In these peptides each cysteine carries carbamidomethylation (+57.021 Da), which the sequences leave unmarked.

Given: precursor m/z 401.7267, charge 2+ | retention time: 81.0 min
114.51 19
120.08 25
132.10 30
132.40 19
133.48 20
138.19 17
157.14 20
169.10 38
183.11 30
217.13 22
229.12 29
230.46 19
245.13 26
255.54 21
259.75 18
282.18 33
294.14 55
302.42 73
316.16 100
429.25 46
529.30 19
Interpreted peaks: {"y1 +L": 132.10, "b2 +FP": 245.13, "b3 +A": 316.16, "b4 +I": 429.25, "y2-NH3": 229.12, "a2": 217.13, "internal-PA": 169.10, "internal-PAI": 282.18, "Imm-F": 120.08}
Proposed peptides:
1. FPAIQNL	probable
Chemical formula: C38H59N9O10 | Theoretical neutral mass: 801.4385 Da | Explained intensity: 51% | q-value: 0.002 | Stretches of unproven order: F1-P2, Q5-N6

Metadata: Sample species: Homo sapiens. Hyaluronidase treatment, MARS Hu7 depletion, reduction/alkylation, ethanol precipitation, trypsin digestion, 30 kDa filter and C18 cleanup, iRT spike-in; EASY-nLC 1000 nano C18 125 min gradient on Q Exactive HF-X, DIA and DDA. Experimental condition: material: synovial fluid; clinical group: knee osteoarthritis. The proteins had been digested by trypsin. Instrument: Q Exactive HF-X; fragmentation: HCD.